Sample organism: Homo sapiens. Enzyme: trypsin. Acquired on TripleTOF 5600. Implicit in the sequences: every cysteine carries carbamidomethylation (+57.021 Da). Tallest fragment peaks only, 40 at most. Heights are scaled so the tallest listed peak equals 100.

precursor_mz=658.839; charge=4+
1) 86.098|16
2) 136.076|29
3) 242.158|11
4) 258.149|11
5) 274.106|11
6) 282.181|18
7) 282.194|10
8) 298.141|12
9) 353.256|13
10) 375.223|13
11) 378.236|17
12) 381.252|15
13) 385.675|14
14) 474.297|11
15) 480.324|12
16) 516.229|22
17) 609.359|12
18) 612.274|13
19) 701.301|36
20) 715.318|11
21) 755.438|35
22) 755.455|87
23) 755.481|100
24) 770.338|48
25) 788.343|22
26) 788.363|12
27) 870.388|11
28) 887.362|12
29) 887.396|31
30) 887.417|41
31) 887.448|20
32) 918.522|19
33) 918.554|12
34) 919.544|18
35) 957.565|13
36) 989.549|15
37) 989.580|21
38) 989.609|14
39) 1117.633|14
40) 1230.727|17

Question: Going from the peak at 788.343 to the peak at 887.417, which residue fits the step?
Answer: The spacing of 99.074 matches valine (V), whose residue mass is 99.068.

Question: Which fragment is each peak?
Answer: [(375.223, "y3"), (474.297, "y4"), (755.455, "y7"), (378.236, "y7^2"), (918.522, "y8"), (989.580, "y9"), (1117.633, "y10"), (1230.727, "y11"), (258.149, "b2"), (516.229, "b4"), (701.301, "b6"), (788.343, "b7"), (887.417, "b8"), (612.274, "b5-H2O"), (770.338, "b7-H2O"), (385.675, "b7-H2O^2"), (870.388, "b8-NH3"), (282.181, "internal-PAL"), (381.252, "internal-PALV"), (609.359, "internal-PALVVE"), (86.098, "immonium L/I"), (136.076, "immonium Y")]

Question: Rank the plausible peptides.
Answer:
1) KEEENASVIDSAELQAYPALVVEK - 0.99

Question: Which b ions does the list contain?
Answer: b2, b4, b6, b7 and b8.

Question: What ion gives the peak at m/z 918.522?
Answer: m/z 918.522 is labelled y8, which refers to the last 8 residues (YPALVVEK), charge 1+.

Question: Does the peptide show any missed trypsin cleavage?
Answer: Missed cleavage count: 1; located after K1.